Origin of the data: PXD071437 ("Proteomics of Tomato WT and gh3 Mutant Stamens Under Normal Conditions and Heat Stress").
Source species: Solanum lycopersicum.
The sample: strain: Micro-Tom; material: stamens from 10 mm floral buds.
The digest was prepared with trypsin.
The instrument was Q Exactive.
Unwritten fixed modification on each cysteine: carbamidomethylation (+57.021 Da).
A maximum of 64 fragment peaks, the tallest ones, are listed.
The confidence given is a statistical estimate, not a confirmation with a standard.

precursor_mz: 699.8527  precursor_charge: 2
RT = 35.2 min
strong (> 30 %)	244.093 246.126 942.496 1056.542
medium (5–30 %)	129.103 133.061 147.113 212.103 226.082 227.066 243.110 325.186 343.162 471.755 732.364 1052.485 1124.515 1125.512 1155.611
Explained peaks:
147.11 → y1 +K
732.36 → y6
942.50 → y8 +PL
471.76 → y8^2
1056.54 → y9 +N
1155.61 → y10 +V
244.09 → b2 +DQ
343.16 → b3 +V
129.10 → y1-H2O
226.08 → b2-H2O
227.07 → b2-NH3
212.10 → internal NP
243.11 → internal NQ
325.19 → internal NPL
Matches:
1. DQVNPLNQNTQK | very strong
Modifications: none
Formula: C57H95N19O22
Theoretical neutral mass: 1397.6899 Da
Precursor neutral mass: 1397.691 Da